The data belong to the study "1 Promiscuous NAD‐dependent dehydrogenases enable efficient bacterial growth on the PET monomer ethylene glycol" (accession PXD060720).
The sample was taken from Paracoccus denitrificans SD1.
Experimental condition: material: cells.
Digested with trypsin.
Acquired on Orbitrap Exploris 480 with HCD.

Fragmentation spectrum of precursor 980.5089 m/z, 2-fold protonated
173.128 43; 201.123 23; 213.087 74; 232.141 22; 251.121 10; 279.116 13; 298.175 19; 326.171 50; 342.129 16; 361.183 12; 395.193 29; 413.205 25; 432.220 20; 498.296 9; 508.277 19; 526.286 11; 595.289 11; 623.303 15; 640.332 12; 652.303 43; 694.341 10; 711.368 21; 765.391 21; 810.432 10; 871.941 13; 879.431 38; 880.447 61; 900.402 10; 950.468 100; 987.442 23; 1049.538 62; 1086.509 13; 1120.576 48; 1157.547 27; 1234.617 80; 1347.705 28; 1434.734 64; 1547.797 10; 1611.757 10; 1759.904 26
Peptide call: TVPDISLNAVANLGYAEGR
Probability: 0.99
Close rivals: none
PTMs: none
Elemental formula: C85H138N24O29
Calculated monoisotopic mass: 1959.0062 Da
Error: -1.5 ppm
Intensity explained: 84%
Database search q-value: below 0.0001
Protein: L-erythro-3-methylmalyl-CoA dehydratase (Pden_0566, A1AZI4)
Observed mass: 1959.003 Da
Labelled peaks:
173.128 43 a2; 201.123 23 b2; 213.087 74 PD internal; 232.141 22 y2; 251.121 10 unknown; 279.116 13 unknown; 298.175 19 b3; 326.171 50 PDI internal; 342.129 16 unknown; 361.183 12 y3; 395.193 29 b4-H2O; 413.205 25 b4; 432.220 20 y4; 498.296 9 a5; 508.277 19 b5-H2O; 526.286 11 b5; 595.289 11 y5; 623.303 15 unknown; 640.332 12 PDISLN internal; 652.303 43 y6; 694.341 10 unknown; 711.368 21 unknown; 765.391 21 y7; 810.432 10 unknown; 871.941 13 y17-NH3^2+; 879.431 38 y8; 880.447 61 y17^2+; 900.402 10 unknown; 950.468 100 y9; 987.442 23 unknown; 1049.538 62 y10; 1086.509 13 unknown; 1120.576 48 y11; 1157.547 27 unknown; 1234.617 80 y12; 1347.705 28 y13; 1434.734 64 y14; 1547.797 10 unknown; 1611.757 10 unknown; 1759.904 26 y17
Probable second peptide in the scan: FMAPDEIAVSGFEDYAAK, 2+, precursor 980.95. Ions: b2 279.116, y9 987.442, y10 1086.509, y11 1157.547, y15 1611.757